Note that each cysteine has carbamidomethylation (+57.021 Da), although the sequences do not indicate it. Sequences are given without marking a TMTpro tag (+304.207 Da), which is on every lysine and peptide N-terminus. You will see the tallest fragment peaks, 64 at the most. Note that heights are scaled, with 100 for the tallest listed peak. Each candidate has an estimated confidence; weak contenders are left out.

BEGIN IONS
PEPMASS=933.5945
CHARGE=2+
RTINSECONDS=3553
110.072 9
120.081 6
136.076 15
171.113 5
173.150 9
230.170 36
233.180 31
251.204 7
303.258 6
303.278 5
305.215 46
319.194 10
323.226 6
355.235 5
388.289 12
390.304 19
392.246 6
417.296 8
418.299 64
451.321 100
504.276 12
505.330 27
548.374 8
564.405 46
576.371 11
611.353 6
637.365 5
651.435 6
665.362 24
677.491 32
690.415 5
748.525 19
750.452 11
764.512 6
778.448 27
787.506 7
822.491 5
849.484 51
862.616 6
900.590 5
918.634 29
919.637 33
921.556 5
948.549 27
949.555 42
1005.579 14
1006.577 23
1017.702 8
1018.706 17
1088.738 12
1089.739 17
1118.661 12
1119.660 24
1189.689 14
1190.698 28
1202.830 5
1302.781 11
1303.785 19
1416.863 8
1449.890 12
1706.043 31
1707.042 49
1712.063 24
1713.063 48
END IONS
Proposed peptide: LSCLAVGLALLK
Conf.: 99%
PTMs: only the fixed ones; Molecular formula: C73[13C]14H154N16[15N]4O21S; Calculated monoisotopic mass: 1865.1669 Da; Precursor error: +4.0 ppm; Bond coverage: 11 of 11; From protein: Nucleolar protein 14 (NOP14, P78316); Location: 685-696; Precursor neutral mass: 1865.174 Da; Order not shown by the fragments: none
Fragment annotation: y1+ 451.321 | y2+ 564.405 | y3+ 677.491 | y4+ 748.525 | y6+ 918.634 | y7+ 1017.702 | y8+ 1088.738 | b1+ 418.299 | b2+ 505.330 | b3+ 665.362 | b4+ 778.448 | b5+ 849.484 | b6+ 948.549 | b7+ 1005.579 | b8+ 1118.661 | b9+ 1189.689 | b10+ 1302.781 | a1+ 390.304 | a3+ 637.365 | a4+ 750.452 | internal AV 171.113 | internal GLAL 355.235 | intact tag 305.215 | y6+ isotope 919.637

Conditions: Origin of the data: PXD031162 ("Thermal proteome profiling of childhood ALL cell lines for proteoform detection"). Sample: Homo sapiens. Sample details: material: cells; health: childhood B cell precursor acute lymphoblastic leukemia; extract: soluble protein after heat treatment; fraction: 56. The protease used was trypsin. Spectra from Q Exactive HF, fragmentation method HCD.